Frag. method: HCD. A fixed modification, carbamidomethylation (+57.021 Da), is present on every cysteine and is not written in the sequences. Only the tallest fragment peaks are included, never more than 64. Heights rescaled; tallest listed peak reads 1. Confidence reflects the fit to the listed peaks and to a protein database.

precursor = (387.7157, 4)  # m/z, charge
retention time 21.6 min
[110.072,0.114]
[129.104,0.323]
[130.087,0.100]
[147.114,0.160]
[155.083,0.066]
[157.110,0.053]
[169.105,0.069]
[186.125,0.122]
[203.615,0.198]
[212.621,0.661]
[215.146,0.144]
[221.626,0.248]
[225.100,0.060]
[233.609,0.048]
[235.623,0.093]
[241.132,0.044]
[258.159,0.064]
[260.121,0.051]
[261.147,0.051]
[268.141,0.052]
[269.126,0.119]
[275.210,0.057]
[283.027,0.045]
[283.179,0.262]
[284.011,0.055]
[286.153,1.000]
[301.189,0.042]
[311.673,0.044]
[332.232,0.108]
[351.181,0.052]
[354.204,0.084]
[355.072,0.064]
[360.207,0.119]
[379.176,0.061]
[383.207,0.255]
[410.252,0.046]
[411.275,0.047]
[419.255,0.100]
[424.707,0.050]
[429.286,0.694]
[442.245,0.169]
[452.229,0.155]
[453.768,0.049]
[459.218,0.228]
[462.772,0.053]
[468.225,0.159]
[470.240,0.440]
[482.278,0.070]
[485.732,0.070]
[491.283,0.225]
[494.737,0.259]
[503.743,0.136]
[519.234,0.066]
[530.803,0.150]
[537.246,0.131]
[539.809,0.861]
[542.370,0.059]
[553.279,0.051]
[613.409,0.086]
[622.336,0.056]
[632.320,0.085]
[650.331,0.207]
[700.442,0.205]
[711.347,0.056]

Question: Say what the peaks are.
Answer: {"110.072": "immonium H", "129.104": "y1-H2O", "130.087": "y1-NH3", "147.114": "y1", "155.083": "int PG", "186.125": "int GK", "215.146": "y4^2", "225.100": "int SH", "235.623": "b4^2", "258.159": "a2", "268.141": "b2-H2O", "269.126": "b2-NH3", "275.210": "y2", "283.179": "int PGK", "286.153": "b2", "332.232": "y3", "360.207": "y11^3", "379.176": "int PGSH", "383.207": "b3", "410.252": "y8-H2O^2", "411.275": "y4-H2O", "419.255": "y8^2", "424.707": "b8^2", "429.286": "y4", "442.245": "a4", "452.229": "b4-H2O", "453.768": "y9-H2O^2", "459.218": "b9-H2O^2", "462.772": "y9^2", "468.225": "b9^2", "470.240": "b4", "482.278": "y10-H2O^2", "491.283": "y10^2", "494.737": "b10-H2O^2", "503.743": "b10^2", "530.803": "y11-H2O^2", "537.246": "int PGSHSA", "539.809": "y11^2", "542.370": "y5", "613.409": "y6", "700.442": "y7", "711.347": "b7"}

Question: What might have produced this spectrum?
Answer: REPSPGSHSALPGKK, probability 0.99

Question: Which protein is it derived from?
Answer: Centrosomal protein of 72 kDa (CEP72, Q9P209), residues 401 to 415.

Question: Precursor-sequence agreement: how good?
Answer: The calculated m/z comes out at 387.7127, for an error of +7.8 ppm.

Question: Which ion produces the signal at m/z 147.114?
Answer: That peak, m/z 147.114, is y1: the last residue (K), charge 1+.